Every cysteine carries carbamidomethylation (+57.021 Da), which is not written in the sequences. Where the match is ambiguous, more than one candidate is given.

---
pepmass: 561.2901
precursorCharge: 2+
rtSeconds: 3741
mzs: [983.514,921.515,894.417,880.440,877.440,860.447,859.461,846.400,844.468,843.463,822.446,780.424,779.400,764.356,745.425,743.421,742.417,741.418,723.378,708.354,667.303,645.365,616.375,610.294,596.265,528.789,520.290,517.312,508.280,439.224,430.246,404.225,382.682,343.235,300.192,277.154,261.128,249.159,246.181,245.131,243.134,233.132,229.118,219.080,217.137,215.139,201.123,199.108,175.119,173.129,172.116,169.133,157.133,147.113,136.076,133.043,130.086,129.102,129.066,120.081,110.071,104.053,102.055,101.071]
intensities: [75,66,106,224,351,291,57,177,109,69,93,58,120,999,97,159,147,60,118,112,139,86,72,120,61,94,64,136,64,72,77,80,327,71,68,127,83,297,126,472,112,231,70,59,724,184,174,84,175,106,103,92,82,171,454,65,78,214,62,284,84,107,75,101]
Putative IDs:
#1 MILPAEYER [90%]
Formula: C50H80N12O15S
Explained intensity: 40%
Bond coverage: 5 of 8
Neutral mass: 1120.566 Da
Interpreted peaks: 175.119: y1, 596.265: y4, 667.303: y5, 764.356: y6, 382.682: y6(2+), 877.440: y7, 439.224: y7(2+), 245.131: b2, 217.137: a2, 102.055: immonium E, 104.053: immonium M, 136.076: immonium Y
Probable second peptide in the scan: SIVVLGSGAYR, charge 2, m/z 561.32; its peaks: 201.123: b2, 300.192: b3, 610.294: y6, 723.378: y7, 822.446: y8, 921.515: y9

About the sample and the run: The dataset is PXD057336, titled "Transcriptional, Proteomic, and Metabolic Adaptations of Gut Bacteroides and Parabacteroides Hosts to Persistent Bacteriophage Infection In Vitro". Digest: trypsin. The instrument in this experiment was Orbitrap Exploris 480; ions were fragmented by HCD.